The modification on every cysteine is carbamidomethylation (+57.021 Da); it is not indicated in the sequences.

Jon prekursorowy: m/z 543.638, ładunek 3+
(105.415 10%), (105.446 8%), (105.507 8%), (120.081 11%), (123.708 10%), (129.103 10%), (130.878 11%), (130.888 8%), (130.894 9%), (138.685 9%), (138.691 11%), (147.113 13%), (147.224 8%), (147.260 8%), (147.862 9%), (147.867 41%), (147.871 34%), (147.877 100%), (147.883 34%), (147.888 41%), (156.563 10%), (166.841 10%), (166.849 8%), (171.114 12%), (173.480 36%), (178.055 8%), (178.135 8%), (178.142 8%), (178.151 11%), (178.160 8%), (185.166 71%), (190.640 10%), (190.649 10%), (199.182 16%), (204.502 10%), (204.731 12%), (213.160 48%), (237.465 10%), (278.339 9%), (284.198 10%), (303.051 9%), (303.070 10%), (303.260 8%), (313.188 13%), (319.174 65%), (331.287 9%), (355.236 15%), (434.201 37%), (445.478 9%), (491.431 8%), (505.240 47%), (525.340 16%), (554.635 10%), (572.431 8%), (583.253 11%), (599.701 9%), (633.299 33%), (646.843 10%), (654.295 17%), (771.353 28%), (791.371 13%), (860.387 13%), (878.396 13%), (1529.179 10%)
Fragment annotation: 319.174 [y3 +SGR], 434.201 [y4 +N[Deamidated]], 505.240 [y5 +A], 633.299 [y7 +GA], 791.371 [y9 +GT], 878.396 [y10 +S], 213.160 [b2 +IV], 284.198 [b3 +A], 355.236 [b4 +A], 525.340 [b6 +IG], 860.387 [y10-H2O], 185.166 [a2], 313.188 [int. AAIG]
Ranked matches:
  IVAAIGLLSGTGAAN[Deamidated]SGR [0.99]
PTMs: deamidation on N15 | Molecular formula: C69H121N21O24 | Monoisotopic mass: 1627.8893 Da | Intensity explained: 35% | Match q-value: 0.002 | Protein's organism: Nitratidesulfovibrio vulgaris | Measured neutral mass: 1627.892 Da | Order not fixed by the main ion series: I1-V2, I5-G6, G10-T11, G12-A13, S16-R18

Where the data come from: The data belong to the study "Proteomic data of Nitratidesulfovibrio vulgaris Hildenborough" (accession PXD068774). The analysed material came from Nitratidesulfovibrio vulgaris str. Hildenborough. Sample conditions: strain: Hildenborough DSM 644; material: whole cell pellet; treatment: no sulfamethoxazole; dose: 0 µM; medium: hydrogen, acetate, sulfate; time: day 31, late stationary phase; extract: tryptic digest of crude extract. Digestion of the proteins employed trypsin. Acquired on Orbitrap Fusion with HCD.